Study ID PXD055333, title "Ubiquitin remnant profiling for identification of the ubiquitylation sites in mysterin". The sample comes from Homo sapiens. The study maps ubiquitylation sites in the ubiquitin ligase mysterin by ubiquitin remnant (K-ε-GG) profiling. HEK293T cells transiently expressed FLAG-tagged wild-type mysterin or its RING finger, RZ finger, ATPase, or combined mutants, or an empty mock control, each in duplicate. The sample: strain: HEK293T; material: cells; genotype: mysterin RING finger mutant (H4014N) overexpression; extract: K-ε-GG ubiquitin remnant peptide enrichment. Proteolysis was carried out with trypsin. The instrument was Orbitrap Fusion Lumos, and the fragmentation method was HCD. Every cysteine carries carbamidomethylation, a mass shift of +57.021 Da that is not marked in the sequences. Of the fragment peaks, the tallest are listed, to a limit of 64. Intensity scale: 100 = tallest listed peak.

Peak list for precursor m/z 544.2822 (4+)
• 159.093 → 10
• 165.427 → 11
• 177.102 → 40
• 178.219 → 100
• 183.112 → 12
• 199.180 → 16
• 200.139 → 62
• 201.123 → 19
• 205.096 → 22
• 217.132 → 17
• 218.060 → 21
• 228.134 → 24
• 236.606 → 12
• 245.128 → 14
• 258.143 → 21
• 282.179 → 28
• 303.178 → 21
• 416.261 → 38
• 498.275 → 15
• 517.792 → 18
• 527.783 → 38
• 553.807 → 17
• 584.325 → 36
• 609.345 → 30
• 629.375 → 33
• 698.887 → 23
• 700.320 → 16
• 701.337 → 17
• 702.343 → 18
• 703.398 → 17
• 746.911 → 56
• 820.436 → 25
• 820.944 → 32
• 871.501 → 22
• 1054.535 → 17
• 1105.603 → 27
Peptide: GFLGCFPDIIGTHK(gg)GAIEK
Assignment confidence: very likely, 85%
Modified residues: a diglycine remnant of ubiquitin on K14
Chemical formula: C98H152N26O28S
Calculated monoisotopic mass: 2173.0990 Da
Mass error: +0.3 ppm
Explained intensity: 30%
Protein's organism: Homo sapiens
Assignments: 527.783 -> y9(2+), 584.325 -> y10(2+), 746.911 -> y13(2+), 498.275 -> y13(3+), 820.436 -> y14(2+), 205.096 -> b2, 258.143 -> y2-H2O, 177.102 -> a2, 820.944 -> y14(2+) 13C